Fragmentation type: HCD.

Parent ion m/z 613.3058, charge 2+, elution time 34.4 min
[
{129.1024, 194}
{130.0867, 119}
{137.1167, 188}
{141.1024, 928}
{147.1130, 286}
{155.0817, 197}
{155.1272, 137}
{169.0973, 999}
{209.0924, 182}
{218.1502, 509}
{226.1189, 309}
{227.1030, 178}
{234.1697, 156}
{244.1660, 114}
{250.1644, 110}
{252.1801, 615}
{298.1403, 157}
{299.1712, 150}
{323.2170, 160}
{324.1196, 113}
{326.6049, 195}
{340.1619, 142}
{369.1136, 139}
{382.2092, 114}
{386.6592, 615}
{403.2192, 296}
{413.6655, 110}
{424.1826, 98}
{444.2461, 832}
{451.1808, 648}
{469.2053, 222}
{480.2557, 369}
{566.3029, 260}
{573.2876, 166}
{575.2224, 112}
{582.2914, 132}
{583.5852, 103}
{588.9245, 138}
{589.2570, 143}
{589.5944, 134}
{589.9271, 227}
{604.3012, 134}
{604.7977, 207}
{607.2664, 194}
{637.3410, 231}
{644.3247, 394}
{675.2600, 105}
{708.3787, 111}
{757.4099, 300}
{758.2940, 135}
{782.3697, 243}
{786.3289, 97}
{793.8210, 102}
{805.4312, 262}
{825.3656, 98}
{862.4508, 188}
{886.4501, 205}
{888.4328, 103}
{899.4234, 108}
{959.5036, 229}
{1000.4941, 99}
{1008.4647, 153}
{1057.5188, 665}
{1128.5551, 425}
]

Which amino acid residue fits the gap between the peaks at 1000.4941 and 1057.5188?
The two peaks differ by 57.0247; this matches glycine (G), residue mass 57.0215.

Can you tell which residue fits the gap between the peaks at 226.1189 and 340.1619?
A residue mass of 114.0429, that of asparagine (N), matches the observed gap of 114.0430.

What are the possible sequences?
PAGNELAEPEAK, probability 0.99

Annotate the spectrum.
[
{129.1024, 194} y1-H2O
{130.0867, 119} y1-NH3
{137.1167, 188} unassigned
{141.1024, 928} a2
{147.1130, 286} y1
{155.0817, 197} unassigned
{155.1272, 137} unassigned
{169.0973, 999} b2
{209.0924, 182} int EP-H2O
{218.1502, 509} y2
{226.1189, 309} b3
{227.1030, 178} int EP
{234.1697, 156} unassigned
{244.1660, 114} unassigned
{250.1644, 110} unassigned
{252.1801, 615} unassigned
{298.1403, 157} int AEP
{299.1712, 150} unassigned
{323.2170, 160} unassigned
{324.1196, 113} unassigned
{326.6049, 195} unassigned
{340.1619, 142} b4
{369.1136, 139} unassigned
{382.2092, 114} unassigned
{386.6592, 615} unassigned
{403.2192, 296} unassigned
{413.6655, 110} unassigned
{424.1826, 98} unassigned
{444.2461, 832} y4
{451.1808, 648} unassigned
{469.2053, 222} b5
{480.2557, 369} unassigned
{566.3029, 260} unassigned
{573.2876, 166} y5
{575.2224, 112} unassigned
{582.2914, 132} b6
{583.5852, 103} unassigned
{588.9245, 138} unassigned
{589.2570, 143} unassigned
{589.5944, 134} unassigned
{589.9271, 227} unassigned
{604.3012, 134} precursor-H2O++
{604.7977, 207} precursor-NH3++
{607.2664, 194} unassigned
{637.3410, 231} unassigned
{644.3247, 394} y6
{675.2600, 105} unassigned
{708.3787, 111} unassigned
{757.4099, 300} y7
{758.2940, 135} unassigned
{782.3697, 243} b8
{786.3289, 97} unassigned
{793.8210, 102} unassigned
{805.4312, 262} unassigned
{825.3656, 98} unassigned
{862.4508, 188} unassigned
{886.4501, 205} y8
{888.4328, 103} unassigned
{899.4234, 108} unassigned
{959.5036, 229} unassigned
{1000.4941, 99} y9
{1008.4647, 153} b10
{1057.5188, 665} y10
{1128.5551, 425} y11
]